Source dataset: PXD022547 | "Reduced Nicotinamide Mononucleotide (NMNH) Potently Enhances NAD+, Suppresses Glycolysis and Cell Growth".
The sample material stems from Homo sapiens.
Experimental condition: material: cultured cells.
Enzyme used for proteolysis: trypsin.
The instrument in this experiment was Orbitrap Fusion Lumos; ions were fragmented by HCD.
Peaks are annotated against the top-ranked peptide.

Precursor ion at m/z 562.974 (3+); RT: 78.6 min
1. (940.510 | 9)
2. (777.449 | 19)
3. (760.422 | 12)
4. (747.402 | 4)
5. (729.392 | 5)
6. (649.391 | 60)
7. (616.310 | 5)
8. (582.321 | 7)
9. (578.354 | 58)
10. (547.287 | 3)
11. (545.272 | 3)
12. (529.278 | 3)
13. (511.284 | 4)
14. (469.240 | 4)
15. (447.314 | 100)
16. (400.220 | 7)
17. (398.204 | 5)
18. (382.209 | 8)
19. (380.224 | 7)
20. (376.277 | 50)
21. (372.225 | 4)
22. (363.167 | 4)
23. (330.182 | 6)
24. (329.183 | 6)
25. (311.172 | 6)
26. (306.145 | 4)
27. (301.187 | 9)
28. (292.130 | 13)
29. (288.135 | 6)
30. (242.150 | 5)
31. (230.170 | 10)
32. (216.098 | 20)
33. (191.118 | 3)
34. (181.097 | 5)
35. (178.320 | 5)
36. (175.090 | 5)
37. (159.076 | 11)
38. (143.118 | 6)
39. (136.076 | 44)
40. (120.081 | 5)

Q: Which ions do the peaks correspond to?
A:
immonium F 120.081
immonium Y 136.076
b2 159.076
b3 216.098
cleaved tag 230.170
internal AGL 242.150
internal AFS-H2O 288.135
internal YQ 292.130
a4 301.187
internal AFS 306.145
b4-H2O 311.172
b4 329.183
internal YQA 363.167
a5 372.225
y1 376.277
b5-H2O 382.209
b5 400.220
y2 447.314
b6-H2O 529.278
b6 547.287
y3 578.354
b7-H2O 616.310
y4 649.391
b8-H2O 729.392
b8 747.402
y5-NH3 760.422
y5 777.449
y6 940.510

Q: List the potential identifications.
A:
* SAGLAFSLYQAMAK(tmt) - 0.99

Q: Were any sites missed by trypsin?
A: There are none.

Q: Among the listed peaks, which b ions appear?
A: b2, b3, b4, b5, b6 and b8.